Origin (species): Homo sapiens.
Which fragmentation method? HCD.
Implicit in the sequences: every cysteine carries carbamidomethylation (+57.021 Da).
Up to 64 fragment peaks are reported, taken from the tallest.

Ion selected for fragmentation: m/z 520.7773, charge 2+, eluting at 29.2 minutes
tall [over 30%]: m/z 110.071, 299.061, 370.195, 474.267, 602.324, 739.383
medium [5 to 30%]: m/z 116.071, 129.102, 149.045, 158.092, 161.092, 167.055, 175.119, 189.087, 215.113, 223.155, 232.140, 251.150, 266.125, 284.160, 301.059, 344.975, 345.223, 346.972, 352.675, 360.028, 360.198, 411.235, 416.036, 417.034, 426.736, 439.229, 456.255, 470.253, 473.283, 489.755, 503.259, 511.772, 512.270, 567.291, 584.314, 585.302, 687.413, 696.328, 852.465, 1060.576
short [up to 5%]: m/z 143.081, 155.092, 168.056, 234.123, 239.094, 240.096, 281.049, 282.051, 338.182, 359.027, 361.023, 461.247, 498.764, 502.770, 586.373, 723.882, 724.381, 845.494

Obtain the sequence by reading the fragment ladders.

The precursor ion at m/z 520.7773 carries charge 2+, so its neutral mass is 1039.540 Da.

y series, C-terminal end first, starting from the mass of water plus a proton (19.018):
y1 175.119: +156.101 = R
y2 232.140: +57.021 = G
y3 345.223: +113.083 = L/I
y4 474.267: +129.044 = E
y5 602.324: +128.057 = Q
y6 739.383: +137.059 = H
y7 852.465: +113.082 = L/I
Subtract the last y ion from the whole peptide (MH+): 188.08 = possibly S + T

The b series is read from the N-terminus and starts from a proton (1.007):
b2 189.087: +188.080 = possibly G + M, or S + T
b4 439.229: +250.142 = possibly H + L/I
b5 567.291: +128.062 = Q
b6 696.328: +129.037 = E
Last b ion to whole peptide (MH+, less water): 326.21 = a gap of unknown composition

Putting the steps together: [gap 188.080]LHQELGR. This is not a full sequence. L = Leu or Ile.

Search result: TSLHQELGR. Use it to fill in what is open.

TS accounts for the 188.080 gap (calc. 188.080).
Peptide mass: 1039.541 Da (calculated).

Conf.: very strong
Assigned peaks: 110.071 immonium H; 158.092 y1-NH3; 161.092 a2; 175.119 y1; 189.087 b2; 215.113 y2-NH3; 223.155 int. LH-CO; 232.140 y2; 251.150 int. LH; 266.125 int. HQ; 284.160 b3-H2O; 338.182 int. SLH; 345.223 y3; 370.195 y6 2+; 411.235 a4; 426.736 y7 2+; 439.229 b4; 456.255 y4-H2O; 461.247 y8-H2O 2+; 470.253 y8 2+; 474.267 y4; 511.772 precursor-H2O 2+; 512.270 precursor-H2O 2+ iso1; 567.291 b5; 584.314 y5-H2O; 585.302 y5-NH3; 602.324 y5; 696.328 b6; 739.383 y6; 852.465 y7